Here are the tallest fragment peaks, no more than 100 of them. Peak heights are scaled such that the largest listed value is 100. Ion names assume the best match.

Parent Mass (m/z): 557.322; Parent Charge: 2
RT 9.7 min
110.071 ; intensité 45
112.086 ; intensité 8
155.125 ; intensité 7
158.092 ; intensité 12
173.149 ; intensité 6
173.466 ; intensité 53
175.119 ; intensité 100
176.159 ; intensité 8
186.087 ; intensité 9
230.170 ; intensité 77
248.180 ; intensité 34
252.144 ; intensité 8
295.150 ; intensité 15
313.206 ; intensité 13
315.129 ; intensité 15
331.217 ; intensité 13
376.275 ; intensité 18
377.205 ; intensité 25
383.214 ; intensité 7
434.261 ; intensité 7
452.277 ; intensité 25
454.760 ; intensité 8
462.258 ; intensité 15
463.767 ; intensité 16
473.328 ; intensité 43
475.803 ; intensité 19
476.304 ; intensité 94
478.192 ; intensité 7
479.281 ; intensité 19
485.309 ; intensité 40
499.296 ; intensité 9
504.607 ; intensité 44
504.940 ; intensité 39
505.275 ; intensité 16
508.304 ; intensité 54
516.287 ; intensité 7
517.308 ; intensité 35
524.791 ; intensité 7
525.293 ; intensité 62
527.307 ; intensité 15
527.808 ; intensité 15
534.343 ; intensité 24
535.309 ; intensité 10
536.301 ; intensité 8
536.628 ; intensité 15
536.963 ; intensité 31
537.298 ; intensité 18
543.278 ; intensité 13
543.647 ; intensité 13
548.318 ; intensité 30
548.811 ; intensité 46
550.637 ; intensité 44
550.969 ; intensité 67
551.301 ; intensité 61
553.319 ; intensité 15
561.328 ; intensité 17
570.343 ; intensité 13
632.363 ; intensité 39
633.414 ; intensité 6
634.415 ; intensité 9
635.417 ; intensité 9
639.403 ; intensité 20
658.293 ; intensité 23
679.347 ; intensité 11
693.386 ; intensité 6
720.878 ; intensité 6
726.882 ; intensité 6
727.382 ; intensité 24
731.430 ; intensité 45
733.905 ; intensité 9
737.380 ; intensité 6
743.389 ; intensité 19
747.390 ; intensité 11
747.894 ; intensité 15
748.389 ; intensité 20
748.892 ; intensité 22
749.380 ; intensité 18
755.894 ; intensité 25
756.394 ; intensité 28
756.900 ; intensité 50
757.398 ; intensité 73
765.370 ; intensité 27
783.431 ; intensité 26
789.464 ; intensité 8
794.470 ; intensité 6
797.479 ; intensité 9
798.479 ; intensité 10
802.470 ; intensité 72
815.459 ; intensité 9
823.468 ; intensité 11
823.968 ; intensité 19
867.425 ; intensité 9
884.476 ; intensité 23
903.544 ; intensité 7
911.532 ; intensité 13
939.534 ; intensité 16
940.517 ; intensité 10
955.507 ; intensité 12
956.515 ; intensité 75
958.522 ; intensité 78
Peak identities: 175.119 [y1] | 383.214 [y3] | 553.319 [y5] | 783.431 [y7] | 331.217 [b1] | 462.258 [b2] | 561.328 [b3] | 632.363 [b4] | 731.430 [b5] | 802.470 [b6] | 939.534 [b7] | 158.092 [y1-NH3] | 295.150 [y2-NH3] | 536.301 [y5-NH3] | 434.261 [a2] | 911.532 [a7] | 548.318 [prec-H2O(2+)] | 548.811 [prec-NH3(2+)] | 110.071 [Imm-H] | 112.086 [Imm-R-NH3] | 230.170 [cleaved tag]
Top hit: (tmt)-TMVAVAHR [very high, 99%]
Chemical formula: C45[13C]4H85N14[15N]O12S
Bond coverage: 7 of 7
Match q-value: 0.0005
Neutral mass: 1112.629 Da
Order not fixed by the main ion series: none

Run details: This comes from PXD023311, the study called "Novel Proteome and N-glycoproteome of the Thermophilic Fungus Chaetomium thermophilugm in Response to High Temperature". Sample from Thermochaetoides thermophila. Recorded for this sample: strain: CGMCC 3.17990; material: mycelium; medium: CCM medium; time: 3 days growth; temperature: 30, 50 and 55 °C mixed in one TMT set; fraction: 5. Proteins were subjected to digestion with trypsin. Spectra were acquired by HCD fragmentation; the instrument was Q Exactive Plus.